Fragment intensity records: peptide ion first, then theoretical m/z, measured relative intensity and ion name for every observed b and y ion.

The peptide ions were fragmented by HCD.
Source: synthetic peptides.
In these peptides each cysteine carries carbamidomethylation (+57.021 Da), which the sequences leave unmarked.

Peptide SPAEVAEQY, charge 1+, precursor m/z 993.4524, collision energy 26
182.081; 2 <y1>
185.092; 5 <b2>
256.129; 9 <b3>
310.140; 12 <y2>
385.172; 70 <b4>
439.182; 3 <y3>
484.240; 100 <b5>
555.277; 71 <b6>
609.288; 12 <y5>
684.320; 75 <b7>
738.330; 4 <y6>
809.368; 1 <y7>
812.378; 51 <b8>
906.420; 2 <y8>

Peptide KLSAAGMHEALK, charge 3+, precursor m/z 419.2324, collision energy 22
147.113; 20 <y1>
242.186; 4 <b2>
260.197; 4 <y2>
299.171; 16 <y5^2>
331.234; 6 <y3>
364.692; 3 <y6^2>
393.202; 7 <y7^2>
398.710; 7 <b8^2>
400.255; 2 <b4>
428.721; 17 <y8^2>
460.277; 11 <y4>
463.232; 11 <b9^2>
464.239; 18 <y9^2>
498.750; 44 <b10^2>
507.755; 100 <y10^2>
528.314; 10 <b6>
555.292; 25 <b11^2>
564.298; 85 <y11^2>
597.336; 17 <y5>
659.354; 7 <b7>
728.376; 3 <y6>
785.397; 11 <y7>
856.435; 9 <y8>
927.472; 6 <y9>
1014.504; 3 <y10>

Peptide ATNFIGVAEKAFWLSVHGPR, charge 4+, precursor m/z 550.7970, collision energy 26
173.092; 41 <b2>
233.630; 5 <y4^2>
272.172; 4 <y2>
287.135; 10 <b3>
326.680; 5 <y6^2>
329.193; 14 <y3>
434.203; 12 <b4>
466.252; 22 <y4>
476.262; 5 <y8^2>
499.937; 11 <y13^3>
547.287; 12 <b5>
549.796; 3 <y9^2>
551.967; 89 <y15^3>
565.320; 4 <y5>
585.314; 10 <y10^2>
589.662; 98 <y16^3>
638.684; 51 <y17^3>
649.362; 5 <y11^2>
652.353; 18 <y6>
676.699; 100 <y18^3>
710.381; 22 <y19^3>
749.402; 23 <y13^2>
765.437; 11 <y7>
798.936; 9 <y14^2>
827.447; 99 <y15^2>
883.989; 54 <y16^2>
951.516; 4 <y8>
957.523; 4 <y17^2>

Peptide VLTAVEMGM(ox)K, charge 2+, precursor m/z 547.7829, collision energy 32
147.113; 7 <y1>
213.160; 61 <b2>
294.148; 6 <y2>
314.207; 12 <b3>
351.170; 17 <y3>
355.664; 4 <y6^2>
385.245; 5 <b4>
391.183; 1 <y7^2>
441.707; 3 <y8^2>
482.210; 23 <y4>
484.313; 1 <b5>
611.253; 31 <y5>
710.321; 43 <y6>
781.358; 34 <y7>
882.406; 100 <y8>
995.490; 9 <y9>

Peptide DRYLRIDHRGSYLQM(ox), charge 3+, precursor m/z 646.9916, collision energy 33
166.053; 19 <y1>
272.135; 3 <b2>
294.112; 3 <y2>
352.696; 6 <b5^2>
409.238; 14 <b6^2>
466.751; 100 <b7^2>
613.331; 3 <b9^2>
618.296; 2 <y10^2>
752.888; 1 <y12^2>
766.889; 2 <b12^2>
823.432; 4 <b13^2>
834.420; 1 <y13^2>
887.461; 3 <b14^2>
932.495; 1 <b7>
1007.473; 14 <y8>

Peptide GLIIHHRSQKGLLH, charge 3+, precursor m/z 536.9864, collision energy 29
156.077; 100 <y1>
171.113; 11 <b2>
269.161; 9 <y2>
284.197; 37 <b3>
397.281; 3 <b4>
414.254; 3 <b7^2>
439.266; 3 <y4>
469.780; 11 <y8^2>
521.799; 2 <b9^2>
534.340; 10 <b5>
538.310; 49 <y9^2>
567.361; 2 <y5>
585.846; 11 <b10^2>
606.839; 77 <y10^2>
670.899; 15 <b12^2>
671.399; 11 <b6>
719.923; 36 <y12^2>
727.441; 45 <b13^2>
782.452; 3 <y7>
938.553; 2 <y8>
1075.612; 2 <y9>
1170.685; 5 <b10>

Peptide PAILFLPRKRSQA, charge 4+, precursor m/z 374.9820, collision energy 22
169.097; 8 <b2>
281.503; 3 <y7^3>
282.181; 14 <b3>
319.198; 2 <y8^3>
368.221; 2 <y9^3>
395.265; 17 <b4>
405.916; 2 <y10^3>
421.751; 100 <y7^2>
443.610; 3 <y11^3>
467.289; 2 <y12^3>
469.958; 5 <b12^3>
478.293; 24 <y8^2>
542.334; 19 <b5>
551.828; 27 <y9^2>
608.370; 24 <y10^2>
664.912; 1 <y11^2>

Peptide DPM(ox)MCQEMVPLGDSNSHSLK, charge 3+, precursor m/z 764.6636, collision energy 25
147.113; 2 <y1>
347.229; 2 <y3>
360.122; 4 <b3>
386.701; 2 <y7^2>
444.215; 1 <y8^2>
472.725; 3 <y9^2>
491.163; 3 <b4>
529.267; 2 <y10^2>
577.794; 100 <y11^2>
627.328; 7 <y12^2>
651.194; 3 <b5>
685.363; 1 <y6>
757.369; 2 <y14^2>
772.395; 4 <y7>
779.252; 5 <b6>
821.399; 2 <y15^2>
887.422; 5 <y8>
901.414; 6 <y16^2>
908.295; 33 <b7>
944.443; 25 <y9>
966.934; 5 <y17^2>
1039.335; 31 <b8>
1040.452; 2 <y18^2>
1057.527; 9 <y10>
1138.404; 26 <b9>
1154.580; 70 <y11>
1253.648; 2 <y12>

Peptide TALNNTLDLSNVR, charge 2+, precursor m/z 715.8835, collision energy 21
173.092; 39 <b2>
175.119; 16 <y1>
274.187; 11 <y2>
286.176; 32 <b3>
388.230; 19 <y3>
400.219; 23 <b4>
475.262; 54 <y4>
514.262; 19 <b5>
516.278; 2 <y9^2>
573.299; 18 <y10^2>
588.346; 33 <y5>
615.310; 19 <b6>
629.841; 100 <y11^2>
665.360; 8 <y12^2>
703.373; 85 <y6>
728.394; 10 <b7>
816.457; 70 <y7>
843.421; 12 <b8>
917.505; 47 <y8>
956.505; 8 <b9>
1031.548; 40 <y9>
1043.537; 4 <b10>
1145.591; 52 <y10>
1157.580; 3 <b11>
1256.648; 5 <b12>
1258.675; 9 <y11>

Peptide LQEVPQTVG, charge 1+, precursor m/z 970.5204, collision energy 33
175.108; 2 <y2>
242.150; 54 <b2>
276.155; 3 <y3>
371.193; 69 <b3>
404.214; 7 <y4>
470.261; 11 <b4>
501.267; 100 <y5>
600.335; 5 <y6>
695.372; 1 <b6>
796.420; 4 <b7>

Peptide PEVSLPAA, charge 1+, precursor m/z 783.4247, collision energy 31
227.103; 100 <b2>
258.145; 51 <y3>
326.171; 57 <b3>
371.229; 17 <y4>
413.203; 43 <b4>
526.287; 20 <b5>

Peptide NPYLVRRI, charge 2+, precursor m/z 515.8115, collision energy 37
132.102; 5 <y1>
212.103; 24 <b2>
288.203; 22 <y2>
375.166; 48 <b3>
410.264; 14 <y6^2>
450.264; 87 <b7^2>
458.790; 100 <y7^2>
488.250; 11 <b4>
543.373; 29 <y4>
587.319; 5 <b5>
656.457; 21 <y5>
743.420; 25 <b6>
819.520; 17 <y6>
916.573; 5 <y7>

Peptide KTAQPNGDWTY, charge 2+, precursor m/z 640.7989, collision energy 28
182.081; 100 <y1>
230.150; 3 <b2>
283.129; 77 <y2>
301.187; 3 <b3>
349.185; 3 <b7^2>
406.698; 2 <b8^2>
429.246; 26 <b4>
469.208; 6 <y3>
499.738; 10 <b9^2>
550.262; 24 <b10^2>
640.341; 8 <b6>
697.363; 6 <b7>
812.390; 46 <b8>
852.352; 42 <y7>
998.469; 67 <b9>
1099.517; 36 <b10>

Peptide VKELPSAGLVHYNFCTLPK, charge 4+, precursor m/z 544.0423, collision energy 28
147.113; 4 <y1>
228.171; 5 <b2>
244.166; 51 <y2>
284.179; 7 <b5^2>
327.695; 5 <b6^2>
357.213; 6 <b3>
357.250; 3 <y3>
363.213; 5 <b7^2>
383.202; 4 <y6^2>
391.724; 1 <b8^2>
458.297; 9 <y4>
464.576; 1 <y11^3>
470.297; 23 <b4>
536.273; 1 <y14^3>
567.350; 2 <b5>
568.624; 19 <y15^3>
590.284; 27 <y9^2>
618.328; 10 <y5>
639.819; 22 <y10^2>
654.382; 14 <b6>
692.031; 9 <y18^3>
696.361; 17 <y11^2>
704.883; 6 <b13^2>
724.871; 100 <y12^2>
760.390; 48 <y13^2>
765.396; 6 <y6>
778.417; 3 <b14^2>
782.441; 6 <b8>
803.906; 38 <y14^2>
852.432; 6 <y15^2>
879.439; 10 <y7>
1042.503; 18 <y8>
1179.562; 8 <y9>
1278.630; 1 <y10>